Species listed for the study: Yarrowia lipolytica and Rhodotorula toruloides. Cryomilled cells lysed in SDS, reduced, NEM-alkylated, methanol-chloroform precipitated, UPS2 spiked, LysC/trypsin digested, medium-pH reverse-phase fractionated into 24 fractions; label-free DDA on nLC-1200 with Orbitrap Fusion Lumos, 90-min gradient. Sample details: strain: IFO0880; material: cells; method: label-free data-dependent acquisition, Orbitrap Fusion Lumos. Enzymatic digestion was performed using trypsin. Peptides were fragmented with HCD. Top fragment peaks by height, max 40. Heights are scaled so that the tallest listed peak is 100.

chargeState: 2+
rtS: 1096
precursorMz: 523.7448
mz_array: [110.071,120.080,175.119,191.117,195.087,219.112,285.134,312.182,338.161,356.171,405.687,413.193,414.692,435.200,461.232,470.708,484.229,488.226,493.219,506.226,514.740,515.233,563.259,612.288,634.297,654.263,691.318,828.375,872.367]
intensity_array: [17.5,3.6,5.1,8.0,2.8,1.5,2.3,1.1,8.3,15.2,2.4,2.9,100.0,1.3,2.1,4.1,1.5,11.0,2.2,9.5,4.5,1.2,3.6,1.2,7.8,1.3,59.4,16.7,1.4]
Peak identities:
ion	m/z
y(1)	175.119
y(3)	435.200
y(4)	563.259
y(5)	634.297
y(6)	691.318
y(7)	828.375
y(7)^2+	414.692
y(8)^2+	488.226
b(2)	219.112
b(3)	356.171
b(4)	413.193
b(5)	484.229
b(6)	612.288
b(8)	872.367
y(7)-H2O^2+	405.687
b(3)-H2O	338.161
a(2)	191.117
precursor-H2O^2+	514.740
precursor-NH3^2+	515.233
int. HG	195.087
int. FH	285.134
immonium H	110.071
immonium F	120.080
Candidate: AFHGAQMER
Reliability: 0.99
Elemental formula: C44H67N15O13S
Calculated monoisotopic mass: 1045.4763 Da
Precursor mass error: -1.2 ppm
Backbone bonds with an ion: 7 of 8
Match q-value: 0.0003
Observed mass: 1045.475 Da